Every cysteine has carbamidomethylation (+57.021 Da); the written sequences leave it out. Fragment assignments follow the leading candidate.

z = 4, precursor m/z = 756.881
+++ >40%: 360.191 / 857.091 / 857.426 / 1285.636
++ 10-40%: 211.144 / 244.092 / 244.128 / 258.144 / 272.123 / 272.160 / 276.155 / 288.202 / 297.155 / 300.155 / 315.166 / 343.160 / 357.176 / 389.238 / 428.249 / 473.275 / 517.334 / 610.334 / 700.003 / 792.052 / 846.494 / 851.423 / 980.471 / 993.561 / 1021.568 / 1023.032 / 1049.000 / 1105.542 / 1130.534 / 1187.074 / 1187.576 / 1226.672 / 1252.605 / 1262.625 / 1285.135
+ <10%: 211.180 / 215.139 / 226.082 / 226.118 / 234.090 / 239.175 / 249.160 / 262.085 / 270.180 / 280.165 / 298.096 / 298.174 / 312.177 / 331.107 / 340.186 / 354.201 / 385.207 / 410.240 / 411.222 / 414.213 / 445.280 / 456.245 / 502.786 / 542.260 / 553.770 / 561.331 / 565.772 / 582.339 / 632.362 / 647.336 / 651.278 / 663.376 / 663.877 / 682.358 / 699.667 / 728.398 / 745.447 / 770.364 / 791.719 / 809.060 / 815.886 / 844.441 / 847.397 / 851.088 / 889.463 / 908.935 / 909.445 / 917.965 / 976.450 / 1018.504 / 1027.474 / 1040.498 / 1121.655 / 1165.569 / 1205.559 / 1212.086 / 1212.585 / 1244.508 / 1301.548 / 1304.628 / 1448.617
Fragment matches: y2 +EK (276.16), y3 +L (389.24), y4 +K (517.33), y5 +D (632.36), y6 +I (745.45), y7 +T (846.49), y8 +F (993.56), y9 +K (1121.66), y9++ (561.33), y11++ +GF (663.38), y16++ (980.47), y17++ +H (1049.00), y17+++ (699.67), y18++ +I (1105.54), y19++ +Y (1187.07), y19+++ (791.72), y21++ +PV (1285.14), y21+++ (857.09), b3 +LAD (300.16), b4 +G (357.18), b5 +V (456.25), y2-H2O (258.14), a3 (272.16), a5 (428.25), internal ADG (244.09), internal DGV (272.12), internal ADGV (343.16), internal PVY (360.19), internal YIH (414.21), internal PVYI (473.28), internal PVYIH (610.33), internal PVYIHC (770.36), y11++ 13C (663.88), y17+++ 13C (700.00), y19+++ 13C (792.05), y21+++ 13C (857.43), y19++ 13C (1187.58), y21++ 13C (1285.64)
Putative IDs:
1. LADGVPVYIHCSEEEGFKFTIDKLEK (99%)
Mods: only the fixed ones; Elemental formula: C137H210N32O43S; Calculated mass: 3023.4950 Da; Matched intensity: 58%; Bond coverage: 16 of 25; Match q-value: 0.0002; From protein: Aminotransferase (Cthe_0755, A3DDG1); Species: Acetivibrio thermocellus; Precursor neutral mass: 3023.495 Da; Order not shown by the fragments: L1-D3, P6-V7, C11-E15, G16-F17, E25-K26

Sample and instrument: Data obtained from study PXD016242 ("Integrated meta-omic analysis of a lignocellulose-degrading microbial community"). The sample: organism: SEM1b microbial consortium (Ruminiclostridium thermocellum, Coprothermobacter proteolyticus, Methanothermobacter thermautotrophicus and others); material: cells from culture; medium: spruce cellulose medium; time: 18 h. The protein sample was treated with trypsin for digestion. Fragmentation was carried out by HCD, with Q Exactive as the instrument.